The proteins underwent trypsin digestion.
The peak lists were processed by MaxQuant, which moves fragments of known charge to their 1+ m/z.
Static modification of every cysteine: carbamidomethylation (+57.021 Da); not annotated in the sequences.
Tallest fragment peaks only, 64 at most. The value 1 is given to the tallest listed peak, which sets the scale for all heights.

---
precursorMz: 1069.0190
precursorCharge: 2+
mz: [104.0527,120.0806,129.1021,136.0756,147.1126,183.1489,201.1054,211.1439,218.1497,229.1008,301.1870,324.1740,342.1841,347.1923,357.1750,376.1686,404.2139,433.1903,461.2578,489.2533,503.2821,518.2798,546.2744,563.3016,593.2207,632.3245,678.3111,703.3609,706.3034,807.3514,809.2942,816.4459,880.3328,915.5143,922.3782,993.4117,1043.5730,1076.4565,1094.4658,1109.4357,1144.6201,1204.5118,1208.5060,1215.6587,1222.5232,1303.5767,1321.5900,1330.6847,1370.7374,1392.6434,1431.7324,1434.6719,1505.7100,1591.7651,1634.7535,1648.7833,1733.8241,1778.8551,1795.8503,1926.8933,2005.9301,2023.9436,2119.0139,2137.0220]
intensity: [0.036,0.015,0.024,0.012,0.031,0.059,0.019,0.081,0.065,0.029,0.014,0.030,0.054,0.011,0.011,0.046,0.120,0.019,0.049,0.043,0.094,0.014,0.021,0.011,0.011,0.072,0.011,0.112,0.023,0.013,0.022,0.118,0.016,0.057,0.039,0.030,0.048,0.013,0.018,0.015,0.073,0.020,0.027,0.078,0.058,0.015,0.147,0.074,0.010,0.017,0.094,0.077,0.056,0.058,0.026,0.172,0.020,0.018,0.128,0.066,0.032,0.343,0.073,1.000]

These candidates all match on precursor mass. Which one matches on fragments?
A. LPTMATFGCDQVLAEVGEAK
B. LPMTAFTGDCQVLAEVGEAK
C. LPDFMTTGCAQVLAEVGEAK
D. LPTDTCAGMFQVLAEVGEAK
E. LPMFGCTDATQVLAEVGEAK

E. b and y ions with a match: 20 for A, 22 for B, 20 for C, 20 for D and 34 for E.

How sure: 0.99
Explained peaks:
| m/z | ion |
|---|---|
| 147.1126 | y1 |
| 218.1497 | y2 |
| 347.1923 | y3 |
| 404.2139 | y4 |
| 503.2821 | y5 |
| 632.3245 | y6 |
| 703.3609 | y7 |
| 816.4459 | y8 |
| 915.5143 | y9 |
| 1043.5730 | y10 |
| 1144.6201 | y11 |
| 1215.6587 | y12 |
| 1330.6847 | y13 |
| 1431.7324 | y14 |
| 1591.7651 | y15 |
| 1648.7833 | y16 |
| 1795.8503 | y17 |
| 1926.8933 | y18 |
| 2023.9436 | y19 |
| 211.1439 | b2 |
| 342.1841 | b3 |
| 489.2533 | b4 |
| 546.2744 | b5 |
| 706.3034 | b6 |
| 807.3514 | b7 |
| 922.3782 | b8 |
| 993.4117 | b9 |
| 1094.4658 | b10 |
| 1222.5232 | b11 |
| 1321.5900 | b12 |
| 1434.6719 | b13 |
| 1505.7100 | b14 |
| 1634.7535 | b15 |
| 1733.8241 | b16 |
| 129.1021 | y1-H2O |
| 2005.9301 | y19-H2O |
| 324.1740 | b3-H2O |
| 1076.4565 | b10-H2O |
| 1204.5118 | b11-H2O |
| 1303.5767 | b12-H2O |
| 183.1489 | a2 |
| 461.2578 | a4 |
| 518.2798 | a5 |
| 678.3111 | a6 |
| 2137.0220 | prec |
| 201.1054 | internal-PM-CO |
| 229.1008 | internal-PM |
| 357.1750 | internal-AEVG |
| 376.1686 | internal-PMF |
| 433.1903 | internal-PMFG |
| 593.2207 | internal-PMFGC |
| 104.0527 | imm(M) |
| 120.0806 | imm(F) |